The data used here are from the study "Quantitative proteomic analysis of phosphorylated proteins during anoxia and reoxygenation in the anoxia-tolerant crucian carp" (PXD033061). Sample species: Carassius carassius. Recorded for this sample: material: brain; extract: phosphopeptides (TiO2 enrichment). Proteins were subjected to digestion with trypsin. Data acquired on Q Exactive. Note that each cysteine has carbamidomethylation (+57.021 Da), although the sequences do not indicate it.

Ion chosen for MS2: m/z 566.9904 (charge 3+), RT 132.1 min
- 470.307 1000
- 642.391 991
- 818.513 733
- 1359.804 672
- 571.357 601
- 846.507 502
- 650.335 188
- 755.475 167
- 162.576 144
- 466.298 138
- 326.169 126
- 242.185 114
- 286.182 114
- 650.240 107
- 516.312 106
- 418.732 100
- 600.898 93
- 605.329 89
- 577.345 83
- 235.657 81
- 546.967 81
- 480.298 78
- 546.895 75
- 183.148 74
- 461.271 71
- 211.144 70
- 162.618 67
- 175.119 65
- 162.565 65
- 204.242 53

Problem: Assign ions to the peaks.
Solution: y1 +R 175.12 | y4 +PVV 470.31 | y4²⁺ 235.66 | y5 +T 571.36 | y5²⁺ 286.18 | y6 +A 642.39 | y7 +L 755.48 | b2 +KL 242.19 | y13-H3PO4 1359.80 | b8-H3PO4 846.51 | b9-H3PO4²⁺ 480.30 | int LP-CO 183.15 | int LP 211.14 | int PLD 326.17

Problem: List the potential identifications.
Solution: KLPLDLS[Phospho]PLATPVVR [very strong, 99%]